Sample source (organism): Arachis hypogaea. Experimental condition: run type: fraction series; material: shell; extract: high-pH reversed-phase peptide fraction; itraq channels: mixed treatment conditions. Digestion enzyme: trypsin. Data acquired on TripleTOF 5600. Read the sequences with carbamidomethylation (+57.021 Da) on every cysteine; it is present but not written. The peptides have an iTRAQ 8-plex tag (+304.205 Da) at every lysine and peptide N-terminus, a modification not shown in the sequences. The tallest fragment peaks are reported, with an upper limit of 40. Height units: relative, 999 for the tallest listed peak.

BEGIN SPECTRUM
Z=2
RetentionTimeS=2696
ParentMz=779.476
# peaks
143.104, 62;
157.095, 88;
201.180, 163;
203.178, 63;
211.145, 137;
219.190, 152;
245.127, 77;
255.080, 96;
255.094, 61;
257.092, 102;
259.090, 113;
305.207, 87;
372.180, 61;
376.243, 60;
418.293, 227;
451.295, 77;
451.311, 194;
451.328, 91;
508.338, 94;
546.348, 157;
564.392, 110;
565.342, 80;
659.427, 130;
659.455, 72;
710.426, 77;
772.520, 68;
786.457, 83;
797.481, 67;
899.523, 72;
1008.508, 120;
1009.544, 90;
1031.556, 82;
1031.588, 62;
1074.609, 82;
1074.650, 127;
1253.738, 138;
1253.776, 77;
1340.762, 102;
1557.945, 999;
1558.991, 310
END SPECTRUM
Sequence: LQLIMFGK
Probability: 0.99
Calculated monoisotopic mass: 1556.9574 Da | Matched intensity: 40% | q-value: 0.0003 | Protein match: ADP/ATP translocase (Ahy_A08g039822, A0A445BXG0) | Location: 357-364 | Organism: Arachis hypogaea | Neutral mass: 1556.937 Da | Residues whose order the peaks leave open: M5-F6
Ion assignments: 418.293 [b1]; 451.311 [y1]; 508.338 [y2]; 546.348 [b2]; 659.427 [b3]; 772.520 [b4]; 786.457 [y4]; 899.523 [y5]; 1557.945 [precursor]